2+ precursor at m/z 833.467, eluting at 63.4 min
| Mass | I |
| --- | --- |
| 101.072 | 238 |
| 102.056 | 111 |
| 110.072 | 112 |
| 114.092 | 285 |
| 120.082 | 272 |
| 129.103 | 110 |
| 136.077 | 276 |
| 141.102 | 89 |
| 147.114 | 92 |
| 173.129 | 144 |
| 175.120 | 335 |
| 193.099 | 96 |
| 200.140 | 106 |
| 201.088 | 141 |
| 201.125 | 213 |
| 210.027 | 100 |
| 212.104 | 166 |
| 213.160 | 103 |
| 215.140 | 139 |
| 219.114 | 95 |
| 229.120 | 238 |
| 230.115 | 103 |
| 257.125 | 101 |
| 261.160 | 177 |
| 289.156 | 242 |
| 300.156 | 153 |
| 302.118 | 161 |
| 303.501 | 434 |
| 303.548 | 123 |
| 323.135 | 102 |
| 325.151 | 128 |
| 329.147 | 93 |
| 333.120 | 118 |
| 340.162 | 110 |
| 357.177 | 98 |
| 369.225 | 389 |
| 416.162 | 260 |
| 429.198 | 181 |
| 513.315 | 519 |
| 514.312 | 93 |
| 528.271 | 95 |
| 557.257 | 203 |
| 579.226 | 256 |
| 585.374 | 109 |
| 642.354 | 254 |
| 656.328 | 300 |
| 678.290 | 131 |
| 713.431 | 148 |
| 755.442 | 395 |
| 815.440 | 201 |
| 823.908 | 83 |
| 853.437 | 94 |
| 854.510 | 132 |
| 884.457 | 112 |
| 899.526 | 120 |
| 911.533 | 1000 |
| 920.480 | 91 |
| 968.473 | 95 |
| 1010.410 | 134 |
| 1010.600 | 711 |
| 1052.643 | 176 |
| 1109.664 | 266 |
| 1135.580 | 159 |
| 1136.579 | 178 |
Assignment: DLAEQVVGVLEPLQR
Confidence: 99%
PTMs: none
Molecular formula: C73H124N20O24
Calculated mass: 1664.9097 Da
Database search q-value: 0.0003
Source protein: Tryptophan--tRNA ligase (trpS, A0ABT6TBM4)
Position in protein: 277-291
Residues whose order the peaks leave open: D1-L2, P12-Q14
Assigned peaks: 175.120: y1 +R, 513.315: y4 +PLQ, 642.354: y5 +E, 755.442: y6 +L, 854.510: y7 +V, 911.533: y8 +G, 1010.600: y9 +V, 1109.664: y10 +V, 229.120: b2 +DL, 300.156: b3 +A, 429.198: b4 +E, 557.257: b5 +Q, 656.328: b6 +V, 1136.579: b11-NH3, 201.125: a2, 201.088: internal AE, 213.160: internal VL, 329.147: internal AEQ, 357.177: internal EQV, 101.072: Imm-Q, 102.056: Imm-E

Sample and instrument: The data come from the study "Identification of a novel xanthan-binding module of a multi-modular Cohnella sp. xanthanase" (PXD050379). The sample was taken from Cohnella sp. Sample details: strain: 56 VKM B-36720; genome: JAZDQE000000000; material: culture supernatant (secretome); extract: in-gel tryptic digest. Peptides were produced with trypsin as the protease. Spectra were recorded on Q Exactive HF using HCD fragmentation.